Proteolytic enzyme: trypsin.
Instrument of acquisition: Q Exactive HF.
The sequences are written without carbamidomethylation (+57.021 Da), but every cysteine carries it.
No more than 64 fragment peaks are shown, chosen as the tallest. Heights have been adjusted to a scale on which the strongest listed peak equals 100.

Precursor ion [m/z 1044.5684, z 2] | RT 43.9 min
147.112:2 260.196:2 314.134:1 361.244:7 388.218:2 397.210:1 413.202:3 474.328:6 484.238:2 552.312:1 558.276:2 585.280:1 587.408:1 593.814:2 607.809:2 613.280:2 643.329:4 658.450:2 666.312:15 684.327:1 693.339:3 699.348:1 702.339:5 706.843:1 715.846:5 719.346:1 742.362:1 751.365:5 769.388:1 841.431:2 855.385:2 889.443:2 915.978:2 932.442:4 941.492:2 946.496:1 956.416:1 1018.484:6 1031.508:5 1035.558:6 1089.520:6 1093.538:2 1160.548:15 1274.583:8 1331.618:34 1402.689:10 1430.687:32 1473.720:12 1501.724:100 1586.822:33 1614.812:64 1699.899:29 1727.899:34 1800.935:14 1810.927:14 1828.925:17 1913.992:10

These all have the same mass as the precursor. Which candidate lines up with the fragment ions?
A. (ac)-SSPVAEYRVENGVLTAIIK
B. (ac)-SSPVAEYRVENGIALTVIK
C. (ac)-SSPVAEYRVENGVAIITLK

The answer is C.

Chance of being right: 0.99
Annotated peaks: 147.112 (y1), 260.196 (y2), 314.134 (b3), 361.244 (y3), 413.202 (b4), 474.328 (y4), 484.238 (b5), 587.408 (y5), 613.280 (b6), 658.450 (y6), 666.312 (b12^2), 706.843 (b13-H2O^2), 715.846 (b13^2), 742.362 (b14-H2O^2), 751.365 (b14^2), 932.442 (b8), 1031.508 (b9), 1035.558 (p-H2O^2), 1160.548 (b10), 1331.618 (b12), 1402.689 (a13), 1430.687 (b13), 1473.720 (a14), 1501.724 (b14), 1586.822 (a15), 1614.812 (b15), 1699.899 (a16), 1727.899 (b16), 1800.935 (a17), 1810.927 (b17-H2O), 1828.925 (b17)